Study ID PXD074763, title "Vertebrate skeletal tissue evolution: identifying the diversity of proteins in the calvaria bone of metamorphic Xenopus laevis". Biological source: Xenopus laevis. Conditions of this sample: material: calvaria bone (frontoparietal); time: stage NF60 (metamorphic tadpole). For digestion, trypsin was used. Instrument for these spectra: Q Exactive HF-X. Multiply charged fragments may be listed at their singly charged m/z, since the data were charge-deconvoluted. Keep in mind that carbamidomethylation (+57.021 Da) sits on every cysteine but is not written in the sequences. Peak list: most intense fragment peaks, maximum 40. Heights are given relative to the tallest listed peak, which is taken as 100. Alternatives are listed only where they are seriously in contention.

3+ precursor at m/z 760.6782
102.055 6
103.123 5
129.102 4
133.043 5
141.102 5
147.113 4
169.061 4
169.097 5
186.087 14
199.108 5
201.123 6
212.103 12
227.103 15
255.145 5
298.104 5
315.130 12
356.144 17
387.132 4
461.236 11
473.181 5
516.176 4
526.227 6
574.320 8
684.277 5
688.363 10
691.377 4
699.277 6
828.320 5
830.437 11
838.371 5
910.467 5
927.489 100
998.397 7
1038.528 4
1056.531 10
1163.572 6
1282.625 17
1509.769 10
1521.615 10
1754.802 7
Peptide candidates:
1. ANEPNPTNCPEEPAANLGEQK	99%
Formula: C93H146N28O37S
Monoisotopic mass: 2279.0124 Da
Explained intensity: 90%
Precursor neutral mass: 2279.013 Da
Order not shown by the fragments: A1-N2, P4-N5, P6-N8, P10-E11, G18-Q20
Peak labels:
102.06  immonium E
129.10  y1-H2O
133.04  immonium C(cam)
141.10  int PA-CO
147.11  y1
169.06  b2-NH3
169.10  int PA
186.09  b2
199.11  int PT
212.10  int PN
227.10  int EP
298.10  b3-NH3
315.13  b3
356.14  int PEE
387.13  int CPE
461.24  y4
473.18  int PTNC
516.18  int CPEE
526.23  b5
574.32  y5
684.28  int PNPTNC
688.36  y6
699.28  int PTNCPE
830.44  y8
838.37  b8
910.47  y9-NH3
927.49  y9
998.40  b9
1038.53  y10-H2O
1056.53  y10
1282.63  y12
1521.62  b14
1754.80  y16